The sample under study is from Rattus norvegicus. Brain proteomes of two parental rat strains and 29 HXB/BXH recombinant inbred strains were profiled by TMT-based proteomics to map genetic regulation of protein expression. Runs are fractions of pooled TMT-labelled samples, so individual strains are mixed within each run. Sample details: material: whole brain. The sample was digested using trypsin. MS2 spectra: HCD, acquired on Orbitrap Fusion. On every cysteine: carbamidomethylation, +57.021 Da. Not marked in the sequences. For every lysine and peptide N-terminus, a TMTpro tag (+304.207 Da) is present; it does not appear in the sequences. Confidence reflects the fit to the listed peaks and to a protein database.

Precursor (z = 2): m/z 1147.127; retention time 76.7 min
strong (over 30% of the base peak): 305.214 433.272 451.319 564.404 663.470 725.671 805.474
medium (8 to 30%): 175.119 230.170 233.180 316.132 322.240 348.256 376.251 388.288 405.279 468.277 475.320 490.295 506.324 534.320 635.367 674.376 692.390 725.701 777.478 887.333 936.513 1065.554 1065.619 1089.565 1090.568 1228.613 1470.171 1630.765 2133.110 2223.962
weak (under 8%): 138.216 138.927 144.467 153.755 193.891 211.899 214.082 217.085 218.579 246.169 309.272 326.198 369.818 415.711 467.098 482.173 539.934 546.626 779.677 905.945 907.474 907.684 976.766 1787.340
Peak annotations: 451.319 y_1 +K, 564.404 y_2 +I, 663.470 y_3 +V, 1065.619 y_6 +CLE, 433.272 b_1 +Q, 534.320 b_2 +T, 635.367 b_3 +T, 692.390 b_4 +G, 805.474 b_5 +L, 936.513 b_6 +M, 1065.554 b_7 +E, 1228.613 b_8 +Y, 1630.765 b_11 +CLE, 674.376 b_4-H2O, 405.279 a_1, 506.324 a_2, 777.478 a_5, 305.214 tag ion
Possible peptides:
- QTTGLMEYCLEVIK (confidence 99%)
Elemental formula: C89[13C]14H171N19[15N]4O30S2
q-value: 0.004
Taxon: Rattus norvegicus
Order taken from the database: C9-E11